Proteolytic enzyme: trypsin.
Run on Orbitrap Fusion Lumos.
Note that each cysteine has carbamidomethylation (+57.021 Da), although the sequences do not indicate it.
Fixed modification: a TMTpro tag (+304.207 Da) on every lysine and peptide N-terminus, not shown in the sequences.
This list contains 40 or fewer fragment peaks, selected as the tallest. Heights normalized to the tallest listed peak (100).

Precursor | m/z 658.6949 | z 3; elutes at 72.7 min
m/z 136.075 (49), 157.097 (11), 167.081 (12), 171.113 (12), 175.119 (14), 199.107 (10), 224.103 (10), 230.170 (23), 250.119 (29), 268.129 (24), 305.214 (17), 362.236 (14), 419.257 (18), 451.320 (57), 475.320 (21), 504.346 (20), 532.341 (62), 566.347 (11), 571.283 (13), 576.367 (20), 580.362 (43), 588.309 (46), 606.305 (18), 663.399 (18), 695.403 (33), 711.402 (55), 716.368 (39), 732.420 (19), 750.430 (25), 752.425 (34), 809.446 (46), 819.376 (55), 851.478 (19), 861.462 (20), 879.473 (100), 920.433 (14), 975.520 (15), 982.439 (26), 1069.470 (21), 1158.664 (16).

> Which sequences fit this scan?
GLTSSEPTSVMEK (confidence 99%)

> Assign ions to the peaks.
cleaved tag = 305.214, b1+ = 362.236, y1+ = 451.320, b2+ = 475.320, b3+ = 576.367, y2+ = 580.362, b4+ = 663.399, y3+ = 711.402, b5-H2O+ = 732.420, b5+ = 750.430, a6+ = 851.478, b6-H2O+ = 861.462, b6+ = 879.473

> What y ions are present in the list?
y1, y2 and y3.

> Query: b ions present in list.
b1, b2, b3, b4, b5 and b6.

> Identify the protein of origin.
Collagen alpha-1(XII) chain (Col12a1, Q60847), residues 409 to 421.

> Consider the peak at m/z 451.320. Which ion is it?
m/z 451.320 = y1+; the last residue (K), charge 1+.